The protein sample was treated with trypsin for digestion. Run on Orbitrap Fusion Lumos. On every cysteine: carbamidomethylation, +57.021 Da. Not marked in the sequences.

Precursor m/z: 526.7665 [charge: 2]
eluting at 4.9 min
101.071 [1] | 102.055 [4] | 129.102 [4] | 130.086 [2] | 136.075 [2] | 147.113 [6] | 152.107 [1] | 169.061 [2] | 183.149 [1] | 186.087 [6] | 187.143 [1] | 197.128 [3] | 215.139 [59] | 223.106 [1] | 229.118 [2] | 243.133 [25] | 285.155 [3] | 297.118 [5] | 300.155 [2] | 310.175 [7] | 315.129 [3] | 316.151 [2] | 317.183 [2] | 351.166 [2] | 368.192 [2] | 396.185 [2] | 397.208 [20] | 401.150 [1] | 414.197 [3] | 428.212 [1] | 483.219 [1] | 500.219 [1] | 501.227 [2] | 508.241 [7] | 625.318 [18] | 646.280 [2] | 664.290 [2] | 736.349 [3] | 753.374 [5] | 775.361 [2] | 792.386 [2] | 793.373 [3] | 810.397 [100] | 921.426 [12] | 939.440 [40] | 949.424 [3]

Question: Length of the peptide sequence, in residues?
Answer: Peptide length = 9 residues.

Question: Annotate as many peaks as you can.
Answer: 147.113 y_1, 310.175 y_2, 397.208 y_3, 625.318 y_5, 753.374 y_6, 810.397 y_7, 939.440 y_8, 243.133 b_2, 300.155 b_3, 428.212 b_4, 129.102 y_1-H2O, 130.086 y_1-NH3, 508.241 y_4-H2O, 736.349 y_6-NH3, 792.386 y_7-H2O, 793.373 y_7-NH3, 921.426 y_8-H2O, 215.139 a_2, 186.087 GQ internal, 229.118 VE internal, 285.155 GQV internal, 297.118 EGQ-H2O internal, 315.129 EGQ internal, 316.151 VES internal, 414.197 EGQV internal, 101.071 immonium Q, 102.055 immonium E, 136.075 immonium Y

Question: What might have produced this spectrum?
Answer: LEGQVESYK (confidence 99%)

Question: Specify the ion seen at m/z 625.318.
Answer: m/z 625.318: y_5, the last 5 residues (VESYK), charge 1+.

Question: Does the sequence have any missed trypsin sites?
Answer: There are none.